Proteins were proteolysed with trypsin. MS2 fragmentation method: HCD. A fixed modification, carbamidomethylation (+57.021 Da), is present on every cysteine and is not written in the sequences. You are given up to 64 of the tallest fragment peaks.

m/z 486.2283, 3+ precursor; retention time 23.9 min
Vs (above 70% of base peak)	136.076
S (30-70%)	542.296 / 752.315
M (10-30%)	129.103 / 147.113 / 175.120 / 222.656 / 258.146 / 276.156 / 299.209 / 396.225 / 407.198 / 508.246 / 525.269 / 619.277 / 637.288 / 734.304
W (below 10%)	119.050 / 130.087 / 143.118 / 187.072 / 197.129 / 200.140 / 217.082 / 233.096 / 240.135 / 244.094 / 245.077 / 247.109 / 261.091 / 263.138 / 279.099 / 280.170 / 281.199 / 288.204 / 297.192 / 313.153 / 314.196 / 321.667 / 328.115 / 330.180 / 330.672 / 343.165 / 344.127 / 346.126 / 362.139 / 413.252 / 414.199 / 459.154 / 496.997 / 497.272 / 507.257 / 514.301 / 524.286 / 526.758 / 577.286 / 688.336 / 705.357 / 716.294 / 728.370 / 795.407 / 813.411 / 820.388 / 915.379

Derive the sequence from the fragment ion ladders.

Precursor neutral mass is 1455.663 Da (m/z 486.2283, charge state 3+).

y series, read from the C-terminus, starting from water plus a proton (19.018):
y1 147.113: +128.095 = K
y2 276.156: +129.043 = E
y3 407.198: +131.042 = M
y4 508.246: +101.048 = T
y5 637.288: +129.042 = E
y6 752.315: +115.027 = D
y7 915.379: +163.064 = Y
End of the y ladder to MH+: 541.29 = an unassigned stretch

b series, read from the N-terminus, starting from a proton (1.007):
b2 200.140: +199.133 = a gap, perhaps A + K
b3 299.209: +99.069 = V
b4 413.252: +114.043 = N
b5 542.296: +129.044 = E
b6 705.357: +163.061 = Y
b7 820.388: +115.031 = D

Sequence with mass gaps: [199.133]VNEYDETMEK.

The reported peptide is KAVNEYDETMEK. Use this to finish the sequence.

199.133 Da is KA, whose residues add up to 199.132.
The whole peptide comes to 1455.655 Da, against 1455.663 measured.

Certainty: 99%
Annotation: y1 at 147.11, y2 at 276.16, y3 at 407.20, y4 at 508.25, y5 at 637.29, y6 at 752.32, y7 at 915.38, b2 at 200.14, b3 at 299.21, b4 at 413.25, b5 at 542.30, b6 at 705.36, b7 at 820.39, y1-H2O at 129.10, y1-NH3 at 130.09, y2-H2O at 258.15, y5-H2O at 619.28, y6-H2O at 734.30, b3-H2O at 281.20, b4-NH3 at 396.23, b5-H2O at 524.29, b5-NH3 at 525.27, b5-NH3++ at 263.14, b6-NH3 at 688.34, a5 at 514.30, internal-DE-CO at 217.08, internal-TM at 233.10, internal-NE at 244.09, internal-DE at 245.08, internal-ME at 261.09, internal-YD at 279.10, internal-DET-H2O at 328.12, internal-VNE at 343.17, internal-ETM-H2O at 344.13, internal-DET at 346.13, internal-ETM at 362.14, internal-AVNE at 414.20, Imm-Y at 136.08